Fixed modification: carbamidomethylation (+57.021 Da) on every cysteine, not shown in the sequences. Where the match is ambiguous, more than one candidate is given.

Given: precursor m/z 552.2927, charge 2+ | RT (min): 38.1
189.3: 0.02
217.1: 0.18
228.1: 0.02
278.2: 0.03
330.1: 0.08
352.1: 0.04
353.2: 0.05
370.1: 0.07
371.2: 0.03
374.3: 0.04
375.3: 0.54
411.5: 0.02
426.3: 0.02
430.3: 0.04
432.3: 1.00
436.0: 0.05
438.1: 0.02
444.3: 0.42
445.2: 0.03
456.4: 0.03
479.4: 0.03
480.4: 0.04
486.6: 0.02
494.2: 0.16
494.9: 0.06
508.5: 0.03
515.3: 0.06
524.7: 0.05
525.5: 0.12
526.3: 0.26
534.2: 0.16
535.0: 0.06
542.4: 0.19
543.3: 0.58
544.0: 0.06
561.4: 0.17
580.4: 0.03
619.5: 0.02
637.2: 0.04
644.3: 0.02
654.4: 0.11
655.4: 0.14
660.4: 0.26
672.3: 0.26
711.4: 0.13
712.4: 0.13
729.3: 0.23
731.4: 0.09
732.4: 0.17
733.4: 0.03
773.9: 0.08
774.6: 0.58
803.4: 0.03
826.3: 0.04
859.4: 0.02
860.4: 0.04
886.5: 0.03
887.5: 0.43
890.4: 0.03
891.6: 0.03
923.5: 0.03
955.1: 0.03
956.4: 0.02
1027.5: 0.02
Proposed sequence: SEINVEGPPR(+6.02), very high, 99%
Modifications: a heavy SILAC label on R10; Formula: C40[13C]6H76N14O17; Monoisotopic mass: 1102.5714 Da; Precursor error: -0.5 ppm; Matched intensity: 64%; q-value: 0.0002; Protein: Basigin (Bsg, P18572); Position in protein: 213-222; Species: Mus musculus; Measured neutral mass: 1102.571 Da
Ion assignments:
m/z 217.1: b2+
m/z 278.2: y2+
m/z 330.1: b3+
m/z 375.3: y3+
m/z 426.3: b4-H2O+
m/z 432.3: y4+
m/z 444.3: b4+
m/z 445.2: b4+ isotope
m/z 515.3: a5+
m/z 526.3: b5-NH3+
m/z 561.4: y5+
m/z 644.3: a6+
m/z 654.4: b6-H2O+
m/z 655.4: b6-NH3+
m/z 660.4: y6+
m/z 672.3: b6+
m/z 711.4: b7-H2O+
m/z 729.3: b7+
m/z 774.6: y7+
m/z 826.3: b8+
m/z 887.5: y8+
m/z 923.5: b9+

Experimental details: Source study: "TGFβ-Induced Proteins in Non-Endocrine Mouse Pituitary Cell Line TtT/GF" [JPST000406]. Sample source (organism): Mus musculus. The sample: strain: TtT/GF; material: cultured cells; silac mix: vehicle (light) and TGFβ (heavy); fraction: fraction 3. Cleaved with trypsin. These spectra were measured on LTQ Orbitrap. Fragment m/z values are accurate only to about 0.5.